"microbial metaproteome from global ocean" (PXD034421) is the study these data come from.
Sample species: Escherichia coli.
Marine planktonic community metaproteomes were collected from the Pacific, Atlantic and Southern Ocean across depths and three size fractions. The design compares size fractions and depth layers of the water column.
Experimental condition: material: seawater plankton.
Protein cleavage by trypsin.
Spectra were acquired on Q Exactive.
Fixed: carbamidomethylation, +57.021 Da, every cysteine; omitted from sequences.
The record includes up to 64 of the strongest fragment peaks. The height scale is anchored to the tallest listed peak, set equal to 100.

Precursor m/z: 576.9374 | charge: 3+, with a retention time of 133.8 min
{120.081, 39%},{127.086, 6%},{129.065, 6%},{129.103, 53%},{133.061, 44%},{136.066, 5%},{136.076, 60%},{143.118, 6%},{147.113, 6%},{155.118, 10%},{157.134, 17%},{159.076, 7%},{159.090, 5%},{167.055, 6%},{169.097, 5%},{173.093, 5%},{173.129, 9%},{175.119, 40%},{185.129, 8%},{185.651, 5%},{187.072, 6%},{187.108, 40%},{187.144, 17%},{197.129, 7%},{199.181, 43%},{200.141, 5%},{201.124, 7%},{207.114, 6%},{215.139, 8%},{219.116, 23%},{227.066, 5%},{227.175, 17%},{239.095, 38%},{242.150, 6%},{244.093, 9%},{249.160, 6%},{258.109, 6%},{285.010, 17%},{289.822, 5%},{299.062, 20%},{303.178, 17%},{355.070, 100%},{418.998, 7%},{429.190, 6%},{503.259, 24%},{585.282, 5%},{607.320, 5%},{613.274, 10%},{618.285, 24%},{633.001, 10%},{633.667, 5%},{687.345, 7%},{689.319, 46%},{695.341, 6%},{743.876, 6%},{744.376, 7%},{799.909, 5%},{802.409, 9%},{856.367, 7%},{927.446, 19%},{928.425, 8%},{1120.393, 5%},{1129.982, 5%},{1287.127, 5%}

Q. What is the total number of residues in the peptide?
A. Peptide length = 15 residues.

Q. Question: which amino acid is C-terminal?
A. Residue: arginine (R).

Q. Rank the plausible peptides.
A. (-17.03)-QCKNVQDAIADAEQR
Probability correct: 0.99
Not ruled out: n/a

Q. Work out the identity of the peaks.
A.
| m/z | ion |
|---|---|
| 175.119 | y_1+ |
| 303.178 | y_2+ |
| 503.259 | y_4+ |
| 585.282 | a_5+ |
| 613.274 | b_5+ |
| 618.285 | y_5+ |
| 689.319 | y_6+ |
| 802.409 | y_7+ |
| 856.367 | b_7+ |

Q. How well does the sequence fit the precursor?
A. Using the theoretical m/z of 576.9372, one obtains an error of +0.4 ppm.

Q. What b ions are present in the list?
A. b5 and b7.

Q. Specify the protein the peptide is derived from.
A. Keratin, type II cytoskeletal 2 epidermal (KRT2, P35908, Homo sapiens), residues 416 to 430.